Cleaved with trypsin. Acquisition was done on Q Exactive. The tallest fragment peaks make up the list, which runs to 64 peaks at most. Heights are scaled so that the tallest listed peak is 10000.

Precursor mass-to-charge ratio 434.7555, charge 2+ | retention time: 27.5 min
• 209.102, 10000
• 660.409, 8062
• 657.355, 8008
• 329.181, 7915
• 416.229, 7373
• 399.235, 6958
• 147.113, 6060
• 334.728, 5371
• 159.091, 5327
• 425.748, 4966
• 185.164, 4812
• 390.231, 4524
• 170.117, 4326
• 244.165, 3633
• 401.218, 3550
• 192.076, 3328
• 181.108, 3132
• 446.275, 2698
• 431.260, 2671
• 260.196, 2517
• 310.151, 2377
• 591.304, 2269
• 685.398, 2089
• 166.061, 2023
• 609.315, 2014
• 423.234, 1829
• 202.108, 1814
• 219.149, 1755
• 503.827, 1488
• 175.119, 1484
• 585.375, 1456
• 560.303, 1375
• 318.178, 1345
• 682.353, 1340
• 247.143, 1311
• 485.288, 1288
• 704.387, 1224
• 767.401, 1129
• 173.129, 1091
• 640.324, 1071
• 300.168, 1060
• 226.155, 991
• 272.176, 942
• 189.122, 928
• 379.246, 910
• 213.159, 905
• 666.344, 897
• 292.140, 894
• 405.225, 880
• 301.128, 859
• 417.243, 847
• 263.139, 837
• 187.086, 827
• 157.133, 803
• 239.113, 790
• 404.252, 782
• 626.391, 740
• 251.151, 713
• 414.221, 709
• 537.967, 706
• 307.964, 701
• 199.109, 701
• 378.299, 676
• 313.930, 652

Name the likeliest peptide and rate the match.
{"AHTLWIK": "almost certain"}

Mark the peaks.
147.113 -> y1+, 159.091 -> Imm-W, 181.108 -> a2+, 209.102 -> b2+, 239.113 -> internal-HT, 260.196 -> y2+, 272.176 -> internal-LW-CO, 292.140 -> b3-H2O+, 300.168 -> internal-LW, 310.151 -> b3+, 390.231 -> y6-H2O++, 399.235 -> y6++, 401.218 -> internal-TLW, 405.225 -> b4-H2O+, 423.234 -> b4+, 425.748 -> prec-H2O++, 446.275 -> y3+, 591.304 -> b5-H2O+, 609.315 -> b5+, 660.409 -> y5+, 704.387 -> b6-H2O+

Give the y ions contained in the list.
y1, y2, y3, y5 and y6.

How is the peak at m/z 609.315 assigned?
The identity of the m/z 609.315 peak is b5+: the first 5 residues (AHTLW), charge 1+.